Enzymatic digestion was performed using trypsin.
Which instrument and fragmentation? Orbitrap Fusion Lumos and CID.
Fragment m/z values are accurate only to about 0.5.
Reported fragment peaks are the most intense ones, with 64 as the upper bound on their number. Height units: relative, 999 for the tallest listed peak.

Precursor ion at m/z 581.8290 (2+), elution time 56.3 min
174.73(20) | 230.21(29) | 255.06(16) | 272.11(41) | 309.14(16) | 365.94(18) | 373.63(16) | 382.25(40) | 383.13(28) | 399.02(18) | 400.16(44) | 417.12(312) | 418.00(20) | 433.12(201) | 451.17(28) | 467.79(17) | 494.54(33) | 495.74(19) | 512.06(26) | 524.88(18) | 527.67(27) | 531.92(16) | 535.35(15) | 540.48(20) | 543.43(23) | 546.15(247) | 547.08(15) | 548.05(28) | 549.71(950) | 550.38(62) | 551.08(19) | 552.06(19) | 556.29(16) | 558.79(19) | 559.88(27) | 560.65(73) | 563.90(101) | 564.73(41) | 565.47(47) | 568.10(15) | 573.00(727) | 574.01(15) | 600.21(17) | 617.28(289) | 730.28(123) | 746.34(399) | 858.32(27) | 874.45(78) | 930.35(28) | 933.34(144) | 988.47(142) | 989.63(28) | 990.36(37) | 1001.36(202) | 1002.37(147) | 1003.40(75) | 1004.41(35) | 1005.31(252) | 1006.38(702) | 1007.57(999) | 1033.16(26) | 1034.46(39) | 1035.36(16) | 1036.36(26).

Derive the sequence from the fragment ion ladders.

Precursor m/z 581.8290, charge 2+, neutral mass 1161.643 Da.

y ions: C-terminus first, starting mass water plus a proton (19.018):
y 417.12: +398.10 = an unassigned stretch
y 546.15: +129.03 = E
y 730.28: +184.13 = a gap (could be A + L/I, or P + S, in either order)
Delta mass, final y ion to intact peptide (MH+): 432.37 = Q with the terminal +304.21

b-ion series, N-terminus onward, starting at 1.007 (a proton):
b1 433.12: +432.11 = Q with the terminal +304.21
b 746.34: +313.22 = an unassigned stretch
b 874.45: +128.11 = Q
b 988.47: +114.02 = N
Taking water and the last b ion from MH+ leaves 156.17 = R

Putting the steps together: [TMTpro]-Q[184.13]EQNR. This is not a full sequence.

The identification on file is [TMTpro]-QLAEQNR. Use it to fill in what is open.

- LA: calculated 184.121, observed 184.13
Calculated mass 1161.643 Da; observed 1161.643 Da.

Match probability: 0.98
Peak identities: 417.12: y3; 546.15: y4; 730.28: y6; 433.12: b1; 746.34: b4; 874.45: b5; 988.47: b6; 272.11: y2-NH3; 400.16: y3-NH3; 617.28: b3 or y5; 573.00: precursor-H2O++; 418.00: y3 13C; 547.08: y4 13C; 989.63: b6 13C